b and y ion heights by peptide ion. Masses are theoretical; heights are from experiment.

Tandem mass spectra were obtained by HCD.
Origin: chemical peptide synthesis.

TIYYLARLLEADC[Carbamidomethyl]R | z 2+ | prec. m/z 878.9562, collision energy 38
- x 175.119 | height 12.00 | label y1
- x 215.139 | height 20.00 | label b2
- x 335.150 | height 100.00 | label y2
- x 378.202 | height 14.00 | label b3
- x 450.177 | height 2.00 | label y3
- x 521.214 | height 8.00 | label y4
- x 541.266 | height 3.00 | label b4
- x 608.827 | height 1.00 | label y10²⁺
- x 650.256 | height 2.00 | label y5
- x 654.350 | height 2.00 | label b5
- x 763.340 | height 6.00 | label y6
- x 771.890 | height 3.00 | label y12²⁺
- x 876.424 | height 7.00 | label y7
- x 881.488 | height 4.00 | label b7
- x 994.572 | height 2.00 | label b8
- x 1107.656 | height 2.00 | label b9
- x 1236.699 | height 6.00 | label b10
- x 1307.736 | height 3.00 | label b11
- x 1422.763 | height 36.01 | label b12

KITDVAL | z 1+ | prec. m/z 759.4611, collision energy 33
- x 203.139 | height 12.50 | label y2
- x 242.186 | height 30.21 | label b2
- x 302.207 | height 10.41 | label y3
- x 343.234 | height 47.91 | label b3
- x 458.261 | height 98.98 | label b4
- x 518.282 | height 10.41 | label y5
- x 557.329 | height 100.00 | label b5
- x 628.366 | height 67.70 | label b6

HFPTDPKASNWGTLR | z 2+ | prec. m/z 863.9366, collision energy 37
- x 175.119 | height 10.00 | label y1
- x 285.135 | height 68.02 | label b2
- x 446.272 | height 2.00 | label y4
- x 516.783 | height 2.00 | label y9²⁺
- x 565.309 | height 25.00 | label y10²⁺
- x 598.262 | height 6.00 | label b5
- x 622.823 | height 2.00 | label y11²⁺
- x 632.352 | height 2.00 | label y5
- x 721.873 | height 16.00 | label y13²⁺
- x 795.407 | height 6.00 | label y14²⁺
- x 833.426 | height 13.00 | label y7
- x 904.464 | height 20.00 | label y8
- x 1032.558 | height 5.00 | label y9
- x 1129.611 | height 100.00 | label y10
- x 1244.638 | height 2.00 | label y11
- x 1442.739 | height 31.01 | label y13